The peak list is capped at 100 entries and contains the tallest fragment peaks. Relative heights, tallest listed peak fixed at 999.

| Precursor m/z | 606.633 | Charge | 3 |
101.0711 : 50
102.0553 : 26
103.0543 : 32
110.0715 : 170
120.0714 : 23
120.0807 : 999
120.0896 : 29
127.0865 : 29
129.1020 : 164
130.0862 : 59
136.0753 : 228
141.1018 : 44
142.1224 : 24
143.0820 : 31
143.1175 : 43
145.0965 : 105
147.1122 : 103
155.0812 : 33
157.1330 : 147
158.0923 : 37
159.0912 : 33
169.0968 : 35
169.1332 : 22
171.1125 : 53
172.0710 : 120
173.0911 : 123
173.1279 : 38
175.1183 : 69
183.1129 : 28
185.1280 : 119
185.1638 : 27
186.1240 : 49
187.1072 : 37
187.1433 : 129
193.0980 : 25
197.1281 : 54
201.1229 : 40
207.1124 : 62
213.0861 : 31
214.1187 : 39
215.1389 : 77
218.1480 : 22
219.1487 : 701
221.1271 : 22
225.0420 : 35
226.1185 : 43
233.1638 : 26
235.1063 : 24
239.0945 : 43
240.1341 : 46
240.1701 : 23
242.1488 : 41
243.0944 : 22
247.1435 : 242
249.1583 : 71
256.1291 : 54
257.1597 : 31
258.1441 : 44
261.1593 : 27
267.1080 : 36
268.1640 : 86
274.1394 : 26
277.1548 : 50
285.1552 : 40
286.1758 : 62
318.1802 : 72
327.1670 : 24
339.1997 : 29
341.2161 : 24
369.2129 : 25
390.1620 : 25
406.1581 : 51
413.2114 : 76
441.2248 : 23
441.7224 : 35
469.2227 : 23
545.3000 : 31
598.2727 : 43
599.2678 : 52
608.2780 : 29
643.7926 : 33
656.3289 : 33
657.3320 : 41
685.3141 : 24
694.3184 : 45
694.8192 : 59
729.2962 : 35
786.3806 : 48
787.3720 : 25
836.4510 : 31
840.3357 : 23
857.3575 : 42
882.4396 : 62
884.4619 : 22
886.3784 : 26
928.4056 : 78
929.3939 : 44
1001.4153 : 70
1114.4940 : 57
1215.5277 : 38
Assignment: FVALTATLDDDKDHEK
Posterior probability: 99%
Modifications: none
Bonds covered: 11 of 15
Observed mass: 1816.877 Da
Residues the ladder does not order: F1-V2, K12-D13, H14-E15
Annotated peaks: 120.0807 = F immonium, 219.1487 = a2, 247.1435 = b2, 110.0715 = H immonium, 129.1020 = y1-H2O, 157.1330 = int. AL-CO, 187.1433 = int. LT-CO, 173.0911 = int. TA, 185.1280 = int. AL, 145.0965 = int. TA-CO, 147.1122 = y1, 268.1640 = int. ALT-H2O, 215.1389 = int. LT, 413.2114 = y3, 318.1802 = b3, 1001.4153 = y8, 207.1124 = y3^2+, 286.1758 = int. ALT, 694.8192 = b13-NH3^2+, 130.0862 = y1-NH3, 1114.4940 = y9, 256.1291 = int. TAT-H2O, 197.1281 = int. LT-H2O, 171.1125 = int. VA, 599.2678 = y10-H2O^2+, 786.3806 = y14^2+, 694.3184 = y12^2+, 258.1441 = y2-H2O, 143.1175 = int. VA-CO, 1215.5277 = y10, 267.1080 = int. HE, 155.0812 = int. TA-H2O, 656.3289 = y5, 643.7926 = y11^2+, 608.2780 = y10^2+, 274.1394 = int. TAT, 102.0553 = E immonium, 886.3784 = y7, 685.3141 = y12-H2O^2+

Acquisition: The digesting enzyme was trypsin. The instrument was Q Exactive, and the fragmentation method was HCD.